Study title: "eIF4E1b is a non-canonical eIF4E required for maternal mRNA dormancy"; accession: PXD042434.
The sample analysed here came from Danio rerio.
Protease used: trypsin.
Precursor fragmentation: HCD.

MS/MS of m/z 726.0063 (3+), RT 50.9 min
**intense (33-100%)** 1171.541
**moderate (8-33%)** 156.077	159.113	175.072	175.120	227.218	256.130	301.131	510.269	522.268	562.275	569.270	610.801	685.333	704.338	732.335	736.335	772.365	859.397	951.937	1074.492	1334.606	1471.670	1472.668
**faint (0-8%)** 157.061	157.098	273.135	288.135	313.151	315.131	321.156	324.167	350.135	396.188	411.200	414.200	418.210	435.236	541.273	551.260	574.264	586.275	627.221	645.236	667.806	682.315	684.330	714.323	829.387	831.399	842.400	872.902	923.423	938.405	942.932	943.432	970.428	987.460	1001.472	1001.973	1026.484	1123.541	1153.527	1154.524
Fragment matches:
mz,ion
1171.541,y10
1334.606,y11
951.937,y17^2
175.072,b2
256.130,b3-H2O
859.397,y7
772.365,y6
1472.668,y12+i
522.268,y4
685.333,y5
301.131,int HY
1471.670,y12
175.120,y1
736.335,y12^2
1074.492,y9
435.236,y3
411.200,int SSVH
1154.524,y10-NH3
943.432,y17-NH3^2
273.135,int HY-CO
414.200,b5-H2O
418.210,y3-NH3
987.460,y8
157.061,b2-H2O
157.098,int VG
872.902,y15^2
1153.527,y10-H2O
942.932,y17-H2O^2
923.423,y16^2
842.400,b9
586.275,y10^2
1001.973,y18^2+i
667.806,y11^2
313.151,b4-H2O
324.167,int SVH
970.428,y8-NH3
321.156,y2-NH3
829.387,y14^2
1001.472,y18^2
First choice: SSVGTSSVHYPSQSSYSPYR
P(correct): 99%
Elemental formula: C94H138N26O34 | Monoisotopic mass: 2174.9869 Da | Precursor mass error: +4.7 ppm | Matched intensity: 70% | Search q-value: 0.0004 | Protein's organism: Danio rerio | Measured neutral mass: 2174.997 Da | Cleavage: one end was not made by the enzyme | Order taken from the database: S7-V8, P18-Y19